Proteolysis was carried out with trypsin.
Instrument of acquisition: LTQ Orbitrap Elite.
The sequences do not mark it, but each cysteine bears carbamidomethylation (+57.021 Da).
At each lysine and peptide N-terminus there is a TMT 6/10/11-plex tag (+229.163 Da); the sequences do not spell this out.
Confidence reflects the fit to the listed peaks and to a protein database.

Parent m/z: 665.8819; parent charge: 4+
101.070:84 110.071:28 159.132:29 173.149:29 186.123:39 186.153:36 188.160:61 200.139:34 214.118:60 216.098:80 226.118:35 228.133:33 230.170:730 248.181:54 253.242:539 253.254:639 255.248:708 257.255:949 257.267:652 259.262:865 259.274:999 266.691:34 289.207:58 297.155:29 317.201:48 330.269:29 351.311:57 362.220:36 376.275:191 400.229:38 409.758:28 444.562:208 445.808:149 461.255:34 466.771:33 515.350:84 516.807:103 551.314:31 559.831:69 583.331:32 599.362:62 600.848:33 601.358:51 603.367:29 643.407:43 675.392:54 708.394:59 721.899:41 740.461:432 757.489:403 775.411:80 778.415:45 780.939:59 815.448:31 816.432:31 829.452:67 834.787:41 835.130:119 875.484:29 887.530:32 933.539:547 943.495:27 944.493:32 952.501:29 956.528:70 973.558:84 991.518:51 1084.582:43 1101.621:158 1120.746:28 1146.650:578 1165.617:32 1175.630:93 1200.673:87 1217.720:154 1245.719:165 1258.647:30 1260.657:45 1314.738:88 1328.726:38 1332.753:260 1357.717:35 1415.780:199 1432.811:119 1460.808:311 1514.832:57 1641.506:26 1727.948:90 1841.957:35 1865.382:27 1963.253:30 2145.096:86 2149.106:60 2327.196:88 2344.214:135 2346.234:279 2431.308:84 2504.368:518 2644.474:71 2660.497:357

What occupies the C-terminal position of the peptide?
Lysine, i.e. K.

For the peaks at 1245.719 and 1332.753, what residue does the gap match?
The gap amounts to 87.034; the matching residue is serine (S) at residue mass 87.032.

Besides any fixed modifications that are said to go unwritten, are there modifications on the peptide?
Modifications to report: none.

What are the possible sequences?
* SGSKDVNVSQVQSEPQRK | confident, 99%

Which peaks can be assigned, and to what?
376.275 is y1; 266.691 is y2²⁺; 757.489 is y4; 973.558 is y6; 1101.621 is y7; 551.314 is y7²⁺; 1200.673 is y8; 600.848 is y8²⁺; 1415.780 is y10; 708.394 is y10²⁺; 1514.832 is y11; 1727.948 is y13; 317.201 is b1; 461.255 is b3; 409.758 is b4²⁺; 933.539 is b5; 516.807 is b6²⁺; 1146.650 is b7; 1245.719 is b8; 1332.753 is b9; 1460.808 is b10; 952.501 is b14²⁺; 515.350 is y2-NH3; 643.407 is y3-NH3; 740.461 is y4-NH3; 956.528 is y6-NH3; 1084.582 is y7-NH3; 1314.738 is b9-H2O; 721.899 is b10-H2O²⁺; 943.495 is b14-H2O²⁺; 289.207 is a1; 1217.720 is a8; 1432.811 is a10; 2660.497 is p; 101.070 is immonium Q; 230.170 is tag ion